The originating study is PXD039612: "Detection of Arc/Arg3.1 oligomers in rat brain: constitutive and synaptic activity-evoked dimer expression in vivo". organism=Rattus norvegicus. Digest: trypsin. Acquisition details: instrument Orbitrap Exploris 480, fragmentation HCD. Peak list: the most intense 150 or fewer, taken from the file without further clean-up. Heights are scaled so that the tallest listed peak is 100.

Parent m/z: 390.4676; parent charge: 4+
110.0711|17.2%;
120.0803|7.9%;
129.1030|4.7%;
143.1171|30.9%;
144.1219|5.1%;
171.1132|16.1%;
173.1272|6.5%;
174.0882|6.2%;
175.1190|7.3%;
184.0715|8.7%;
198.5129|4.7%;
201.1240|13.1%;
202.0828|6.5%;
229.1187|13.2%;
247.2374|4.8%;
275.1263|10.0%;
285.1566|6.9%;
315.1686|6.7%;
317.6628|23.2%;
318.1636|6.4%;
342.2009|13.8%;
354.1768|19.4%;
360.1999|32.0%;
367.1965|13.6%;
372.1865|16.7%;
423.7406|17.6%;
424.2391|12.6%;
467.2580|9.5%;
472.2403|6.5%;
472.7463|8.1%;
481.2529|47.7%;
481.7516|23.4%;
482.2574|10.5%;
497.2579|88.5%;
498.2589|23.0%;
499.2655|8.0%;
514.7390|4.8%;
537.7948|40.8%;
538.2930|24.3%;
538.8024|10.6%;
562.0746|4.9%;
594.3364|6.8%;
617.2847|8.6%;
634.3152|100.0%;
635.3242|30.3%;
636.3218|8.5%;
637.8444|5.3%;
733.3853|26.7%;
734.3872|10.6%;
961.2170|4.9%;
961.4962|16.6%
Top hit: AVNSILDLVHHANR
Conf.: confident
Mods: none
Elemental formula: C67H111N23O20
Calculated mass: 1557.8376 Da
Share of listed intensity explained: 92%
Cleavages seen: 11 of 13
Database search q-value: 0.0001
Precursor neutral mass: 1557.841 Da
Peak annotations:
- 110.0711: immonium H
- 143.1171: a2
- 144.1219: a2 iso1
- 171.1132: b2
- 173.1272: internal SI-CO
- 174.0882: internal NS-CO
- 175.1190: y1
- 184.0715: internal NS-H2O
- 201.1240: internal SI
- 202.0828: internal NS
- 229.1187: internal LD
- 275.1263: internal HH
- 285.1566: b3
- 315.1686: internal NSI
- 317.6628: y5^2+
- 318.1636: y5^2+ iso1
- 342.2009: internal ILD
- 354.1768: b4-H2O
- 360.1999: y3
- 367.1965: y6^2+
- 372.1865: b4
- 423.7406: y7^2+
- 424.2391: y7^2+ iso1
- 467.2580: b5-H2O
- 481.2529: y8^2+
- 481.7516: y8^2+ iso1
- 482.2574: y8^2+ iso2
- 497.2579: y4
- 498.2589: y4 iso1
- 499.2655: y4 iso2
- 537.7948: y9^2+
- 538.2930: y9^2+ iso1
- 594.3364: y10^2+
- 617.2847: y5-NH3
- 634.3152: y5
- 635.3242: y5 iso1
- 636.3218: y5 iso2
- 733.3853: y6
- 734.3872: y6 iso1
- 961.4962: y8